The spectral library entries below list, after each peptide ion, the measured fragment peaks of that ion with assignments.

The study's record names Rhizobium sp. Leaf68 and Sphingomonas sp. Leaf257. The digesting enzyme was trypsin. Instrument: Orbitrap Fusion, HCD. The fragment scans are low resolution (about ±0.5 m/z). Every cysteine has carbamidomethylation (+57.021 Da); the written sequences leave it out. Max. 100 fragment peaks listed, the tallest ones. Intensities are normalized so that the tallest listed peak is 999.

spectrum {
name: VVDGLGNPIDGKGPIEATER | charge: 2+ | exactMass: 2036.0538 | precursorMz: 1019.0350
MZ|norm. int.|ion
129.14|84|
157.14|71|y1-H2O+
171.09|113|a2+
175.10|218|y1+
183.09|133|
239.59|101|
267.18|105|
272.18|179|
286.07|172|
304.06|96|y2+
314.02|77|
326.21|154|
327.00|74|
343.15|135|a4+
344.08|84|
344.90|72|
360.09|107|
371.18|186|b4+
385.15|227|
386.25|100|
425.17|79|
438.16|70|
441.09|89|
442.17|100|
453.14|73|
454.27|119|
456.41|131|a5+
457.33|147|
468.39|69|
472.34|334|
473.26|84|
476.28|276|y4+
503.28|79|
511.41|205|
521.28|71|
523.19|87|
524.80|78|
536.44|71|
539.33|87|
540.33|92|
541.29|78|b6+
556.26|123|
580.30|89|
598.04|82|
605.29|82|y5+
610.23|186|
612.55|76|
616.12|73|
620.41|124|
637.26|107|
638.34|162|b7-NH3+
639.23|101|
640.74|72|
650.37|72|
655.39|283|b7+
656.31|126|b7+ isotope
667.31|129|
673.68|72|
676.64|123|
682.63|294|
692.03|525|y13++
692.85|146|
697.15|87|
699.47|69|
703.26|103|
731.44|79|
740.22|122|
740.99|69|
748.97|240|y14++
765.25|94|
769.20|70|
777.61|357|y15++
815.48|190|y7+
816.57|104|y7+ isotope
834.31|236|
838.87|70|
848.45|94|b9-NH3+
853.73|131|
862.77|999|y17++
863.47|294|
865.36|111|b9+
872.51|822|y8+
873.50|424|y8+ isotope
879.64|70|
920.41|567|y18++
928.70|71|
980.54|232|b10+
981.50|109|b10+ isotope
987.41|84|
1000.50|89|y9+
1001.75|220|
1002.53|72|
1008.52|134|
1009.78|314|p-H2O++
1010.82|408|
1057.59|621|y10+
1058.57|488|y10+ isotope
1059.59|116|
1382.68|115|y13+
1383.90|161|
}
Assignment confidence: very strong, 99%

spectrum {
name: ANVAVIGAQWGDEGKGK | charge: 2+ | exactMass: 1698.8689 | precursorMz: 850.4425
MZ|norm. int.|ion
129.13|259|y1-H2O+
130.04|69|
147.04|65|y1+
169.03|92|b2-NH3+
171.08|94|
185.06|95|
186.07|614|b2+
204.13|168|y2+
240.08|104|
257.13|135|a3+
270.11|103|
284.26|96|
285.16|844|b3+
286.13|75|
311.11|143|
313.16|79|
328.21|87|a4+
339.18|276|b4-NH3+
356.20|999|b4+
357.24|114|b4+ isotope
384.23|158|
389.16|150|y4+
395.14|64|
410.23|172|
416.14|79|
424.24|100|
427.33|218|a5+
438.20|411|b5-NH3+
452.33|104|
455.27|694|b5+
456.33|65|b5+ isotope
469.32|104|
487.19|88|
497.12|84|
500.25|90|y5-H2O+
506.51|75|
512.87|99|
518.29|251|y5+
523.45|92|
528.37|67|
538.29|72|y10++
540.32|68|a6+
541.42|68|
551.41|154|b6-NH3+
566.90|65|y11++
568.25|155|b6+
570.07|83|
585.74|86|
588.24|84|
597.09|88|
608.42|74|b7-NH3+
623.46|220|y12++
624.13|94|
625.15|91|
626.21|123|
627.64|94|
631.11|150|
632.09|66|
633.28|122|y6+
634.20|117|
636.95|69|
639.51|75|
643.43|126|
650.19|100|
669.27|158|
672.69|235|
673.48|119|
674.29|77|
679.30|135|
686.02|65|
687.27|103|
690.44|311|y7+
695.18|127|
696.19|186|
697.33|114|
708.53|261|y14++
711.92|73|
733.33|82|
741.65|74|
758.16|110|
764.60|68|
771.32|74|
786.85|172|
793.31|127|
819.75|66|
823.32|64|
824.47|104|b9+
828.97|170|
841.84|328|p-H2O++
858.61|78|
876.43|346|y8+
877.44|113|y8+ isotope
986.55|96|
987.50|75|
1004.52|109|y9+
1010.67|72|b10+
1042.69|139|
1075.52|221|y10+
1132.53|434|y11+
1133.46|214|y11+ isotope
}
Assignment confidence: very strong, 99%